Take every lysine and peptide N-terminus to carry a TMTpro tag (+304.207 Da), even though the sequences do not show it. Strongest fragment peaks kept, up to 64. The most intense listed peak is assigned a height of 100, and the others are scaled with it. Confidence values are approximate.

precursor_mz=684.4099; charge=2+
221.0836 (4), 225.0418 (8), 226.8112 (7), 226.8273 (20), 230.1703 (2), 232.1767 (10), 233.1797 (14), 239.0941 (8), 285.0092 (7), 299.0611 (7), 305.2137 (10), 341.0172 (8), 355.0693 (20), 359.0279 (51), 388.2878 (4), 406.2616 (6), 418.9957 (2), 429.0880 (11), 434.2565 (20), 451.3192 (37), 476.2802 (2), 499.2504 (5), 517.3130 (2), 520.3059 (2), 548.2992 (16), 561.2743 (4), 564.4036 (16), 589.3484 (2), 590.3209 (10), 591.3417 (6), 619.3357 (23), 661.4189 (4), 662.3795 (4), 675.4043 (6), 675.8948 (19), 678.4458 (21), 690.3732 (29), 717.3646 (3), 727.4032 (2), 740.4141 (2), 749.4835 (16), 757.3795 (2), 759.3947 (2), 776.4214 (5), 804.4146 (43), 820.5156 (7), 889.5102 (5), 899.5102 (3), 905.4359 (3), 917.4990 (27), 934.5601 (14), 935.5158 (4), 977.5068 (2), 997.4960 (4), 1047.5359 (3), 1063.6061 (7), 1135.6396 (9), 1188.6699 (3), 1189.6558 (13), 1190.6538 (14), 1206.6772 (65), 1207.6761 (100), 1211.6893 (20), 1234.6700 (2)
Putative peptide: ENAANIK (confident)
Chemical formula: C47[13C]14H104N12[15N]4O18; Matched intensity: 42%; Backbone bonds with an ion: 6 of 6; Neutral mass: 1366.805 Da; Order not shown by the fragments: none
Assigned peaks: 305.2137 -> tag ion | 406.2616 -> a1 | 434.2565 -> b1 | 451.3192 -> y1 | 520.3059 -> a2 | 548.2992 -> b2 | 564.4036 -> y2 | 591.3417 -> a3 | 619.3357 -> b3 | 661.4189 -> y3-NH3 | 662.3795 -> a4 | 675.4043 -> precursor-H2O++ | 675.8948 -> precursor-NH3++ | 678.4458 -> y3 | 690.3732 -> b4 | 749.4835 -> y4 | 776.4214 -> a5 | 804.4146 -> b5 | 820.5156 -> y5 | 889.5102 -> a6 | 917.4990 -> b6 | 934.5601 -> y6

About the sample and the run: Digestion of the proteins employed trypsin. Instrument: Orbitrap Fusion Lumos.